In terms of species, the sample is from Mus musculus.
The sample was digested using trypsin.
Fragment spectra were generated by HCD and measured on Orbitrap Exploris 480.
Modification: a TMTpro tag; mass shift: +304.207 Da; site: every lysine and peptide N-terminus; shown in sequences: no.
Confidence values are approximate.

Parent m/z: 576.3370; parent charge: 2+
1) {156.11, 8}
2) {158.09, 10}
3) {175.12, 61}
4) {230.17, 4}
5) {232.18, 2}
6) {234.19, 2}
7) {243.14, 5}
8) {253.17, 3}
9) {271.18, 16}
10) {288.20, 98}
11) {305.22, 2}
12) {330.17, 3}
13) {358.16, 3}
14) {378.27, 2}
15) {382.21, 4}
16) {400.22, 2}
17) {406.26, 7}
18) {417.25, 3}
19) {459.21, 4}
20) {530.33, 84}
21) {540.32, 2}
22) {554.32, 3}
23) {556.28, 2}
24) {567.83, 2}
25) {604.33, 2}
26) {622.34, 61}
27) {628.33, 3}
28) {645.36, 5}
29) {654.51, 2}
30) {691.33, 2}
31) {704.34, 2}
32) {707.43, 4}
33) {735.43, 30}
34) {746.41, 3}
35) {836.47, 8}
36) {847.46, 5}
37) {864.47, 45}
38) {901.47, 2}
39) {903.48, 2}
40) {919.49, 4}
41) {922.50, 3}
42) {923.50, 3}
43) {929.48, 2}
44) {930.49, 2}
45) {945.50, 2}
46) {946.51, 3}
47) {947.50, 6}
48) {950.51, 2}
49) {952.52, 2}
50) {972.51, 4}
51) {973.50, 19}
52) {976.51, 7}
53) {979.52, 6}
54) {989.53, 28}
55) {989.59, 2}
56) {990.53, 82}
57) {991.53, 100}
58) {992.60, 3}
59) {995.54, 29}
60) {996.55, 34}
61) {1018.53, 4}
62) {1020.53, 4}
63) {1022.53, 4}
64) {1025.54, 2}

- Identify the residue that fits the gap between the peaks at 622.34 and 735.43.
  gap=113.09; residue=leucine or isoleucine (L/I); residue mass=113.08

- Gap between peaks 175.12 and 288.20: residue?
  They sit 113.08 apart, and that matches leucine or isoleucine (L/I) (residue mass 113.08).

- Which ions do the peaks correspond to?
  y(1)-NH3 = 158.09; y(1) = 175.12; internal-LE = 243.14; y(2)-NH3 = 271.18; y(2) = 288.20; whole tag = 305.22; internal-TDL = 330.17; internal-DLE = 358.16; a(1) = 378.27; y(3)-NH3 = 400.22; b(1) = 406.26; y(3) = 417.25; internal-TDLE = 459.21; y(4) = 530.33; b(3)-H2O = 604.33; b(3) = 622.34; y(5)-NH3 = 628.33; y(5) = 645.36; a(4) = 707.43; b(4) = 735.43; y(6) = 746.41; a(5) = 836.47; b(5) = 864.47

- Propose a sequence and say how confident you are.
  TTDLEIR - 0.99